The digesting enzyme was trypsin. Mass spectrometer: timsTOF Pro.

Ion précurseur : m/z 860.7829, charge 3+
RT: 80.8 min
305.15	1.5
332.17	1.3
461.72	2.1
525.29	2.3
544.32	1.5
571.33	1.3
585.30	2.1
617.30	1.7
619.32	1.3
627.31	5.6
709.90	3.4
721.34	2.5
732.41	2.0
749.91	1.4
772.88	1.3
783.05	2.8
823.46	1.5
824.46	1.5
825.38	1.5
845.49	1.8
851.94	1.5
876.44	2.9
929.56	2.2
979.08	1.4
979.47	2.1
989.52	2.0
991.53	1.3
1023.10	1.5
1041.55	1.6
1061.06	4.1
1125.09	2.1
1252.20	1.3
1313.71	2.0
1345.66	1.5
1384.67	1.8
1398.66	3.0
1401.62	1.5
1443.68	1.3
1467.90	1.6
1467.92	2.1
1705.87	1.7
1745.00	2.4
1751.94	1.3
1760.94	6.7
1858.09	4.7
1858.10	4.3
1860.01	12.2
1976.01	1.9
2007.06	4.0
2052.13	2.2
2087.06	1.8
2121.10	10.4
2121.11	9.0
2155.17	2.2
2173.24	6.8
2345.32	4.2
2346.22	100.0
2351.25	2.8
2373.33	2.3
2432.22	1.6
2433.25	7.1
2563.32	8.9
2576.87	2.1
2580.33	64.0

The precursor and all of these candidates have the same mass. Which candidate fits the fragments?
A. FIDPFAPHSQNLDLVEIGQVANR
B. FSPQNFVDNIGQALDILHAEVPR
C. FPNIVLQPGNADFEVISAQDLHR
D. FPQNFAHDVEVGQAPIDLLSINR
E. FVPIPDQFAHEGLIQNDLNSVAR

It's B: FSPQNFVDNIGQALDILHAEVPR. Matched fragment ions of the b and y series: 1 for A, 13 for B, 2 for C, 1 for D and 1 for E.

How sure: almost certain
Assigned peaks:
2346.22 → y21
2580.33 → parent
1860.01 → y17
2121.11 → y19
2433.25 → y22
1760.94 → y16
1061.06 → y19^2+
2007.06 → y18
709.90 → y13^2+
721.34 → b6
525.29 → y9^2+
1125.09 → y20^2+
1401.62 → b13-NH3
823.46 → y15^2+
571.33 → y5